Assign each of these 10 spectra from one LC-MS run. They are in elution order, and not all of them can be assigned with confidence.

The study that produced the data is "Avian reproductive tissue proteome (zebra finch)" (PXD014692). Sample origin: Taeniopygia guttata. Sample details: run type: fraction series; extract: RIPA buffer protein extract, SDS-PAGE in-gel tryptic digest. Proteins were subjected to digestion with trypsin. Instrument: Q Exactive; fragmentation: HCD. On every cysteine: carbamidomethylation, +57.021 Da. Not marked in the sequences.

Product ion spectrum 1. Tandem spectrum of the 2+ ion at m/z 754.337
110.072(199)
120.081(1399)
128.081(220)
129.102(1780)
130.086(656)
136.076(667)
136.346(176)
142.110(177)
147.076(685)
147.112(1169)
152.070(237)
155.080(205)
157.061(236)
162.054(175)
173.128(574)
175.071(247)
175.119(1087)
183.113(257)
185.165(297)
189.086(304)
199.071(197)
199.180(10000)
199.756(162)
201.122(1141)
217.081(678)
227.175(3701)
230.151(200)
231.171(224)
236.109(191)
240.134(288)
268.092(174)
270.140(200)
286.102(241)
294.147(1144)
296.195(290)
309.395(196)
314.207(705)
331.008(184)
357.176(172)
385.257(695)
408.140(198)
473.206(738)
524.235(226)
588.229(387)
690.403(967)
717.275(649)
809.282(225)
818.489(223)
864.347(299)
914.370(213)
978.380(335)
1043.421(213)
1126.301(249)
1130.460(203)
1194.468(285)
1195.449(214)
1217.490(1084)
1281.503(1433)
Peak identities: y1 +K (147.112); y3 +YM(+31.99) (473.206); y4 +D (588.229); y5 +E (717.275); y6 +F (864.347); y7 +N (978.380); y9 +SE (1194.468); y10 +S (1281.503); b2 +LL (227.175); b3 +S (314.207); y1-H2O (129.102); y1-NH3 (130.086); b3-H2O (296.195); a2 (199.180); SS-CO internal (147.076); SS-H2O internal (157.061); LS-CO internal (173.128); SS internal (175.071); LS-H2O internal (183.113); SE-CO internal (189.086); SE-H2O internal (199.071); LS internal (201.122); SE internal (217.081); EDY internal (408.140); Imm-F (120.081); Imm-Y (136.076)
Ranking: {"LLSSENFEDYM(+31.99)K": "fairly confident"}
Residues the ladder does not order: S4-E5, Y10-M11

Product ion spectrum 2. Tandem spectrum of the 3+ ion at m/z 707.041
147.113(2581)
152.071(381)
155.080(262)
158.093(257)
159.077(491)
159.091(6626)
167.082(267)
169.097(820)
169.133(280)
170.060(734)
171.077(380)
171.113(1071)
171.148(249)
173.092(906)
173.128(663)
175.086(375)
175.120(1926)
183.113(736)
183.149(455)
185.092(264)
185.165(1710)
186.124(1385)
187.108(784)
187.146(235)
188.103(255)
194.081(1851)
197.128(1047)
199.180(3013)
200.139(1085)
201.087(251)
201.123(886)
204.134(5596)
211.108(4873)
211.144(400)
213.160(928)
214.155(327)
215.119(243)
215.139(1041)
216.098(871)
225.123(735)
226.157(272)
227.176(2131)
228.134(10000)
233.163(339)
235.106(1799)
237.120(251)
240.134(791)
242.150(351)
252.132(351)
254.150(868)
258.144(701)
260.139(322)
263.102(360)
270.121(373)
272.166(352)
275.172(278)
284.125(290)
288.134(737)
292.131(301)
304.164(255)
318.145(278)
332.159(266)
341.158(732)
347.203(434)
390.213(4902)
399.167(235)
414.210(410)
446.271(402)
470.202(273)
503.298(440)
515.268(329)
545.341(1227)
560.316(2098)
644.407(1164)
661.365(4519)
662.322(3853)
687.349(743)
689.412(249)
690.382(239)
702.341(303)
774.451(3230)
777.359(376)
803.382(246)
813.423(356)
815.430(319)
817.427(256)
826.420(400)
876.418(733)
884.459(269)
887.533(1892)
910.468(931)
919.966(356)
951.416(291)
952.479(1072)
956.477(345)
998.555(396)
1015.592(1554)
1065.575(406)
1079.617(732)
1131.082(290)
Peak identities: y1 +K (147.113); y2 +G (204.134); y3 +W (390.213); y4 +L (503.298); y5 +G (560.316); y6 +T (661.365); y7 +I (774.451); y8 +L (887.533); y9 +Q (1015.592); y2-H2O (186.124); y2-NH3 (187.108); VQW internal (414.210); Imm-W (159.091)
Ranking: {"MVQWTAEEKQLITGLWGK selected as M+1": "confident"}
Residues the ladder does not order: M1-K9

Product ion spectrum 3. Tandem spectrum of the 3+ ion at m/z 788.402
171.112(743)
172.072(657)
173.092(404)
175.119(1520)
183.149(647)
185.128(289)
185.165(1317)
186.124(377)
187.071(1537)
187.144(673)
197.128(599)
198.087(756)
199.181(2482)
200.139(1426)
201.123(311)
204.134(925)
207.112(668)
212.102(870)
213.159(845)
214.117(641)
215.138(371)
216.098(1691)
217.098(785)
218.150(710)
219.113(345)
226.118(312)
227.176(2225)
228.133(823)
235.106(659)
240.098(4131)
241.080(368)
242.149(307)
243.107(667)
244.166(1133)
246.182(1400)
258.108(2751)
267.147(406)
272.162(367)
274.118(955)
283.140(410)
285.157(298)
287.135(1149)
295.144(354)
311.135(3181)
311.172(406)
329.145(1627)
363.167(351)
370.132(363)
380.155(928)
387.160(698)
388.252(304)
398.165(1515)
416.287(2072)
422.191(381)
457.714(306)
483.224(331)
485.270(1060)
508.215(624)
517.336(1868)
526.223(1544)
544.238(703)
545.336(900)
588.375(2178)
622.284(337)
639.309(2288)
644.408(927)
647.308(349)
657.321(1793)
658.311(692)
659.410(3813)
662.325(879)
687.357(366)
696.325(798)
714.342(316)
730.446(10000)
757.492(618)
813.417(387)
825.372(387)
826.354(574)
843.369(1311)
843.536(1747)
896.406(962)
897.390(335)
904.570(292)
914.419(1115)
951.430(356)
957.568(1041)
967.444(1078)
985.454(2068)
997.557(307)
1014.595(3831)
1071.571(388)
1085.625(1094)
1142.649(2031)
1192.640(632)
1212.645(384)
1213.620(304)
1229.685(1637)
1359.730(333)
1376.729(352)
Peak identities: y2 +VK (246.182); y4 +GL (416.287); y5 +T (517.336); y6 +A (588.375); y7 +A (659.410); y8 +A (730.446); y9 +I (843.536); y10 +N (957.568); y11 +G (1014.595); y12 +A (1085.625); y13 +G (1142.649); y14 +S (1229.685); b2 +EQ (258.108); b3 +A (329.145); b5 +SQ (544.238); b6 +L (657.321); b7 +G (714.342); b9 +EA (914.419); b10 +A (985.454); y11-NH3 (997.557); y14-NH3 (1212.645); y15-NH3 (1359.730); b2-H2O (240.098); b2-NH3 (241.080); b3-H2O (311.135); b4-H2O (398.165); b5-H2O (526.223); b6-H2O (639.309); b7-H2O (696.325); b8-H2O (825.372); b8-NH3 (826.354); b9-H2O (896.406); b9-NH3 (897.390); b10-H2O (967.444); LG internal (171.112); GN internal (172.072); AT internal (173.092); IA internal (185.128); LV-CO internal (185.165); GE internal (187.071); SQ-H2O internal (198.087); NI-CO internal (200.139); FS-CO internal (207.112); LV internal (213.159); AAA internal (214.117); SQ internal (216.098); FS-H2O internal (217.098); AF internal (219.113); NI internal (228.133); FS internal (235.106); QL internal (242.149); AGN internal (243.107); TGL internal (272.162); GNI internal (285.157); QAS internal (287.135); AFSG internal (363.167)
Ranking: {"EQASQLGEAAFSGAGNIAAATGLVK selected as M+2": "fairly confident"}
Residues the ladder does not order: E1-Q2, S4-Q5, E8-A9, G22-L23, V24-K25

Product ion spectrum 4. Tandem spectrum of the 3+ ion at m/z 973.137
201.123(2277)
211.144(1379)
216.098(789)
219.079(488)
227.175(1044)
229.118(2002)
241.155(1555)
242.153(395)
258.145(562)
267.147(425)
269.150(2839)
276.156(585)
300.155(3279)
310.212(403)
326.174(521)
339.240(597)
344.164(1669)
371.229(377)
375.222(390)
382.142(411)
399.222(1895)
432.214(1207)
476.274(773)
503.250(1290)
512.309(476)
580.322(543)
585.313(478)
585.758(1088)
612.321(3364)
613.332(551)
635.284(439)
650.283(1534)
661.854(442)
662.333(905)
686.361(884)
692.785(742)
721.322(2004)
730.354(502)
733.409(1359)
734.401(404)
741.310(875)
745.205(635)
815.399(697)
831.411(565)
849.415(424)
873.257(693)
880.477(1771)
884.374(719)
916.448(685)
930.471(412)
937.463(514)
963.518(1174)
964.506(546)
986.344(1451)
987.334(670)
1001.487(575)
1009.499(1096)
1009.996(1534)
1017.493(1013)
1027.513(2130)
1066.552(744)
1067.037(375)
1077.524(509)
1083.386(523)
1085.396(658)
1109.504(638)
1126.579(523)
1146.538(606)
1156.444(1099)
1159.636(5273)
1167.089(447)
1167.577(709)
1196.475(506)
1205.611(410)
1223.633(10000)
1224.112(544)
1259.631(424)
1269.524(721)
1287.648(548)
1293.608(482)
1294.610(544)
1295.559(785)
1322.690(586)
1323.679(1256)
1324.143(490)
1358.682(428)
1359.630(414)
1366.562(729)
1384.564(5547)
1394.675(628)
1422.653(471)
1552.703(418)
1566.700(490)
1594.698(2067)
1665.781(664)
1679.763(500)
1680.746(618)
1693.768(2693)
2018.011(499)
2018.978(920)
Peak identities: y2 +EK (276.156); y3 +V (375.222); y4 +T (476.274); y7 +GSL (733.409); y8 +F (880.477); y9 +M(+15.99) (1027.513); y10 +V (1126.579); y11 +P (1223.633); y11++ (612.321); y12++ +V (661.854); b2 +DI (229.118); b3 +A (300.155); b4 +V (399.222); b5 +L (512.309); b8 +QCH (937.463); b10 +GD (1109.504); b11 +C (1269.524); b12 +D (1384.564); b12++ (692.785); b13++ +P (741.310); b14 +L (1594.698); b15 +V (1693.768); y2-H2O (258.145); y9-CH4SO (963.518); y9-H2O (1009.499); y11-CH4SO (1159.636); y11-CH4SO++ (580.322); b12-H2O (1366.562); a2 (201.123); a4 (371.229); a14 (1566.700); a15 (1665.781); PL internal (211.144); PLV internal (310.212); DPL internal (326.174); PVM(+15.99) internal (344.164); PVM(+15.99)FGS internal (635.284)
Ranking: {"DIAVLQCHGDCDPLVPVM(+15.99)FGSLTVEK selected as M+1": "confident"}
Residues the ladder does not order: D1-I2, Q6-H8, G9-D10, G20-L22, E25-K26

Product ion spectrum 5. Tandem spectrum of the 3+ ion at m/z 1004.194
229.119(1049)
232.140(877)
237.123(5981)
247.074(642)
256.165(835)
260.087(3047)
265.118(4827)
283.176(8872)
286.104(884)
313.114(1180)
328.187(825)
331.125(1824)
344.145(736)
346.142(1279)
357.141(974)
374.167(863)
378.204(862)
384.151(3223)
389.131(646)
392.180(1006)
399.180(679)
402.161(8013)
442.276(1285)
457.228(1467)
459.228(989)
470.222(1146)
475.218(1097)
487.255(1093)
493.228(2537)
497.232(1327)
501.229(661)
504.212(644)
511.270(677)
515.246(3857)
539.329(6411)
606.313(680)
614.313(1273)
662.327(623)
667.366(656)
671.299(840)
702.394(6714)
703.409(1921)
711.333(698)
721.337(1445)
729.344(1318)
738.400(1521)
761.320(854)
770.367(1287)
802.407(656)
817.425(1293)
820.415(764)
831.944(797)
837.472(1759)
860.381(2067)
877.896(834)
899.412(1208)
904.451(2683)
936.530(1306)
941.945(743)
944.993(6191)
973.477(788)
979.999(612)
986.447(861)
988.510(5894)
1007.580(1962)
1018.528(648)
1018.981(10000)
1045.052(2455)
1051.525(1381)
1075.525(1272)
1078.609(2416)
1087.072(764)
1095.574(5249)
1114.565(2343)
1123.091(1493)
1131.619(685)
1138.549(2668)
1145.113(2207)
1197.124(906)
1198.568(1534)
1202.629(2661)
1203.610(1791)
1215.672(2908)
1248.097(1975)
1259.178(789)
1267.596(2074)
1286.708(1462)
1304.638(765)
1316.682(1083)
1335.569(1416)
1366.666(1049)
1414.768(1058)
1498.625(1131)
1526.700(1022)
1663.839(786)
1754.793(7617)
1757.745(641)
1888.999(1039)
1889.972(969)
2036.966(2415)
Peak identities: y5 (667.366); y6 +A (738.400); y7 +V (837.472); y8 +V (936.530); y9 +A (1007.580); y10 +A (1078.609); y11 +H (1215.672); y12 +A (1286.708); y13 +Q (1414.768); y15++ +TF (831.944); y17 +PE (1888.999); y17++ (944.993); y18++ +S (988.510); y19++ +L (1045.052); y20++ +T (1095.574); y21++ +V (1145.113); y22++ +D (1202.629); y23++ +L (1259.178); y24++ +D (1316.682); b2 +TY (265.118); b3 +L (378.204); b4 +D (493.228); b5 +L (606.313); b6 +D (721.337); b7 +V (820.415); b24++ (1304.638); y18-NH3++ (979.999); y20-NH3++ (1087.072); b4-H2O (475.218); b7-H2O (802.407); a2 (237.123); LDV internal (328.187); DLD internal (344.145); YLD internal (392.180); LDLD internal (457.228)
Ranking: {"TYLDLDVTLSPETFQAHAAVVAQHLNR selected as M+1": "confident"}
Residues the ladder does not order: T1-Y2, P11-E12, T13-F14, Q23-H24, L25-R27

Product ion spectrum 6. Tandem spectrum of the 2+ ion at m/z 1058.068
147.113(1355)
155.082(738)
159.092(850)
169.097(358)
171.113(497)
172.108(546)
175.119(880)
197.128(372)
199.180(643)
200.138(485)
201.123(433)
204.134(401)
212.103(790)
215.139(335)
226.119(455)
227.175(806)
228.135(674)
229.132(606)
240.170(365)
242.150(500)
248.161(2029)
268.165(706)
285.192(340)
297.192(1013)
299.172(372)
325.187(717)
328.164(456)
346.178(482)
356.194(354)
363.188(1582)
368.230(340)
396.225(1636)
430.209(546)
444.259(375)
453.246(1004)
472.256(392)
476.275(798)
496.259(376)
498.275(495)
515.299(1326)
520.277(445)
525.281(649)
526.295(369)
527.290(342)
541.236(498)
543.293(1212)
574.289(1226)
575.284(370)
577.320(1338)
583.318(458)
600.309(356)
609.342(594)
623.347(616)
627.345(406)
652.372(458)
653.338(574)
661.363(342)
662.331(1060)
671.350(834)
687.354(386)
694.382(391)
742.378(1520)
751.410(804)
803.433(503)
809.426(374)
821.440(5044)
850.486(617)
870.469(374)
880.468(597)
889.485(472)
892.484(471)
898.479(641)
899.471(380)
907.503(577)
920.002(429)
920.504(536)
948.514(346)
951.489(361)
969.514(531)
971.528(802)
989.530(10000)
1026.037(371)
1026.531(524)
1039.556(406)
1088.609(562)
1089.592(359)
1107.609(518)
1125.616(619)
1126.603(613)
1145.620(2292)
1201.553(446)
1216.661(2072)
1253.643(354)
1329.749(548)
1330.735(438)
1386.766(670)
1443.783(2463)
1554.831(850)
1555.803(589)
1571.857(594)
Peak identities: y1 +K (147.113); y2 +T (248.161); y3 +D (363.188); y4 +I (476.275); y5 +T (577.320); y7 +PF (821.440); y8 +A (892.484); y9 +P (989.530); y10 +V (1088.609); y11 +G (1145.620); y12 +A (1216.661); y13 +L (1329.749); y14 +G (1386.766); y15 +G (1443.783); y16 +Q (1571.857); y19++ +PGL (920.002); y20++ +G (948.514); b5 (430.209); b6 +L (543.293); b7 +Q (671.350); b10 +GGL (898.479); b11 +A (969.514); b12 +G (1026.531); b13 +V (1125.616); y7-H2O (803.433); y9-H2O (971.528); y16-NH3 (1554.831); b6-H2O (525.281); b7-H2O (653.338); b10-H2O (880.468); a6 (515.299); GP internal (155.082); PA internal (169.097); GL internal (171.113); VP internal (197.128); GPG internal (212.103); TI internal (215.139); GGL internal (228.135); LQ internal (242.150); PGL internal (268.165); GLQ internal (299.172); GPGL internal (325.187); PFT-H2O internal (328.164); PFT internal (346.178); GLQG internal (356.194); PGLQ internal (396.225); PGLQG internal (453.246); PFTID internal (574.289); y19++ isotope (920.504)
Ranking: {"AFGPGLQGGLAGVPAPFTIDTK selected as M+1": "confident"}
Residues the ladder does not order: A1-F2, P4-G5, P16-F17

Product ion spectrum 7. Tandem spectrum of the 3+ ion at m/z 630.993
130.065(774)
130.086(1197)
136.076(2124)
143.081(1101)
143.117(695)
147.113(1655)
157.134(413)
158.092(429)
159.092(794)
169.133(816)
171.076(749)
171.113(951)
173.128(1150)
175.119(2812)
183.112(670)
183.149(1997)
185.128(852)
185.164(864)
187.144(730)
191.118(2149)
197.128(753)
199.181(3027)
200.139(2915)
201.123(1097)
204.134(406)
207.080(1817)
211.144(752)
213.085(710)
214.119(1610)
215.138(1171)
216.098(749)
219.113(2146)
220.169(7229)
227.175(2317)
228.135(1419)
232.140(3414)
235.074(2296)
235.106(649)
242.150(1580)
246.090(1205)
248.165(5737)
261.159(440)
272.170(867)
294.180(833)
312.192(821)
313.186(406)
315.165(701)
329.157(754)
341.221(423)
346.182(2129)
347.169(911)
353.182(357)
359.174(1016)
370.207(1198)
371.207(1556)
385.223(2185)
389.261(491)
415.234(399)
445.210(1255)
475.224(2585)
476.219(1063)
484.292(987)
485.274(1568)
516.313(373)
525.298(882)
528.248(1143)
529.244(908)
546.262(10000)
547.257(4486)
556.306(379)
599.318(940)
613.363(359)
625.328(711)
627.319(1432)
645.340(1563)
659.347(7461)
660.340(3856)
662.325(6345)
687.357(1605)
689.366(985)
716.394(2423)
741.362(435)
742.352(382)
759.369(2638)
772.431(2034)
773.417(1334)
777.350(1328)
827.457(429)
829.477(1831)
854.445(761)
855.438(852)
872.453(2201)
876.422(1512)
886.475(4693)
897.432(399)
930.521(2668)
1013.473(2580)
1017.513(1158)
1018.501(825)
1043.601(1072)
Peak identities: y1 +R (175.119); y2 +G (232.140); y3 +N (346.182); y4 +E (475.224); y6 +LA (659.347); y7 +L (772.431); y8 +N (886.475); y9 +M (1017.513); b2 +M(+15.99)S (235.074); b4 +PI (445.210); b5 +T (546.262); b7 +VN (759.369); b8 +L (872.453); y1-NH3 (158.092); y3-NH3 (329.157); b2-CH4SO (171.076); b5-H2O (528.248); b6-H2O (627.319); b7-H2O (741.362); b8-H2O (854.445); a2 (207.080); PIT-H2O internal (294.180); PIT internal (312.192); TVN internal (315.165); NLL internal (341.221); NLM internal (359.174)
Ranking: {"M(+15.99)SPITVNLMNLLAENGR selected as M+2": "tentative", "M(+15.99)SPLTVNLMNLLAENGR selected as M+2": "tentative"}
Mass alone cannot separate the I and L versions.

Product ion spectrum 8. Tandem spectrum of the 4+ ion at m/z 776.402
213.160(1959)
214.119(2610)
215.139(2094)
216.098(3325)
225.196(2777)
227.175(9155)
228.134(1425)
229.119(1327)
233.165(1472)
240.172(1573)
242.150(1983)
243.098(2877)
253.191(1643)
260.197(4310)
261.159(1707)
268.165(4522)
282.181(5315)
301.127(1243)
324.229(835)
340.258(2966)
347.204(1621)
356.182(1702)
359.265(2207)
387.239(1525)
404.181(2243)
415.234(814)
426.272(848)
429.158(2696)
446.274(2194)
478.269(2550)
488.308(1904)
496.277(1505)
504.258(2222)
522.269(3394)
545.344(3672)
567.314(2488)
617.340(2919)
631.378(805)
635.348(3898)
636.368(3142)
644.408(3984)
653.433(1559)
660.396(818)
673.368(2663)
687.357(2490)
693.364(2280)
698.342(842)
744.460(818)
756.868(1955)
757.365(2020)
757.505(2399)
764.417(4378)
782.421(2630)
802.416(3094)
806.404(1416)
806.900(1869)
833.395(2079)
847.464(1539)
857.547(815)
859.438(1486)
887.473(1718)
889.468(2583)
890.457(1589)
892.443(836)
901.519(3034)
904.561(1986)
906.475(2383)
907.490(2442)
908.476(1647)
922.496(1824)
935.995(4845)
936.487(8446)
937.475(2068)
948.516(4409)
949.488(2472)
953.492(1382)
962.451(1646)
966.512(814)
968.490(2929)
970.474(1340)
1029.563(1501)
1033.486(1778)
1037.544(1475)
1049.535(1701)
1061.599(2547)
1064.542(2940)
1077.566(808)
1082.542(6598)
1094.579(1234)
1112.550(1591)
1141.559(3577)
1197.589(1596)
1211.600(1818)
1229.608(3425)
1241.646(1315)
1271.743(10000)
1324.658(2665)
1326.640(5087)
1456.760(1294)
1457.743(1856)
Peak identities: y2 +IK (260.197); y3 +V (359.265); y4 +E (488.308); y7 +HYL (901.519); y8 +Q (1029.563); y12 (1456.760); y13++ +F (802.416); y15++ +GI (887.473); y16++ +P (935.995); b5 (522.269); b6 +I (635.348); b7 +F (782.421); b8 +W (968.490); b9 +N (1082.542); b10 +F (1229.608); b5-H2O (504.258); b6-H2O (617.340); b7-H2O (764.417); b9-H2O (1064.542); b10-H2O (1211.600); PGI internal (268.165); FPGI internal (415.234)
Ranking: {"EAALHIFWNFPGIFGNQQQHYLEVIK selected as M+3": "confident"}
Residues the ladder does not order: E1-H5, G12-I13, G15-Q18, H20-L22, I25-K26

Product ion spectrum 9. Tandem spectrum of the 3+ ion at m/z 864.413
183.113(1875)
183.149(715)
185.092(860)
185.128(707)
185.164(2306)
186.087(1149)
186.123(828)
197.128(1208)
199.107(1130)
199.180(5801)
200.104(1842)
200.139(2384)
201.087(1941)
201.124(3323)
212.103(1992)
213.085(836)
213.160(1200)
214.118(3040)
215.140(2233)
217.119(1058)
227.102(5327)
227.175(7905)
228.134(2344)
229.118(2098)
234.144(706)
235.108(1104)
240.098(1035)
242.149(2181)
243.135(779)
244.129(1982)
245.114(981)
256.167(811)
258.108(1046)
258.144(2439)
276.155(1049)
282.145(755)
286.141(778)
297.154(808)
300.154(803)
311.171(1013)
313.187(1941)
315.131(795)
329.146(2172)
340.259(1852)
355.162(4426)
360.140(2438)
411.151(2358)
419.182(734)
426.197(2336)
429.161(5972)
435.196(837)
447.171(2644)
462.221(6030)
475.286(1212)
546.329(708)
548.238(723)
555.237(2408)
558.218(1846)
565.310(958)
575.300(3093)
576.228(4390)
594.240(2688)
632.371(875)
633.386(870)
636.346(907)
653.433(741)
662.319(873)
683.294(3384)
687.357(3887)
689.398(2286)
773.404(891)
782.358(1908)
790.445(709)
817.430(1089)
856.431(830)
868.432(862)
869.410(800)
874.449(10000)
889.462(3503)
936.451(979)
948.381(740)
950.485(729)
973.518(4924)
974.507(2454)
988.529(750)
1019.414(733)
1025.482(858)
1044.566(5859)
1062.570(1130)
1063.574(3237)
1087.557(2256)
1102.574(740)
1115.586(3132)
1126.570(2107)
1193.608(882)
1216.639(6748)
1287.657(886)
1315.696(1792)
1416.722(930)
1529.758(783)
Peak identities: y2 +EK (276.155); y4 +GE (462.221); y5 +L (575.300); y7 +EL (817.430); y8 +G (874.449); y9 +V (973.518); y10 +A (1044.566); y11 +A (1115.586); y12 +T (1216.639); y13 +V (1315.696); b2 +(+42.01)-TT (245.114); b3 +D (360.140); b4 +S (447.171); b5 +F (594.240); b8 +PEQ (948.381); b9 +A (1019.414); y2-H2O (258.144); y8-H2O (856.431); b2-H2O (227.102); b4-H2O (429.161); b5-H2O (576.228); a2 (217.119); AVG internal (228.134); AAV internal (242.149); TAA internal (244.129); GEL-H2O internal (282.145); VGE internal (286.141); GEL internal (300.154); EQA internal (329.146); PEQ internal (355.162); PEQA internal (426.197); PEQAE internal (555.237); PEQAEQ internal (683.294)
Ranking: {"(+42.01)-TTDSFPEQAEQVTAAVGELLGEEK": "fairly confident"}
Residues the ladder does not order: T1-T2, P6-Q8, E10-Q11, E18-L19, G21-E22, E23-K24

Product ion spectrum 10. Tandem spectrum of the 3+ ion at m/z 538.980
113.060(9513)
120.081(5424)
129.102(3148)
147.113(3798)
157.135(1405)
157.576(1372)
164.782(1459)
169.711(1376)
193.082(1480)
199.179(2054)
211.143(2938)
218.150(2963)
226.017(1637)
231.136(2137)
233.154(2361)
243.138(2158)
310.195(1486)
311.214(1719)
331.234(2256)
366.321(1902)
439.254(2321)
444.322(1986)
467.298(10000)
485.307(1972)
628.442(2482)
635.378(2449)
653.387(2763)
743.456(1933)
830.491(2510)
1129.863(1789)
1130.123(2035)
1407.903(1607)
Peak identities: y1 +K (147.113); y2 +A (218.150); y3 +L (331.234); y4 +I (444.322); y6 +AL (628.442); y7 +D (743.456); y8 +S (830.491); b6 (653.387); y1-H2O (129.102); b6-H2O (635.378); PLID internal (439.254)
Ranking: {"TPLIDLMSDALILAK selected as M+1": "confident"}
Residues the ladder does not order: T1-L6, A10-L11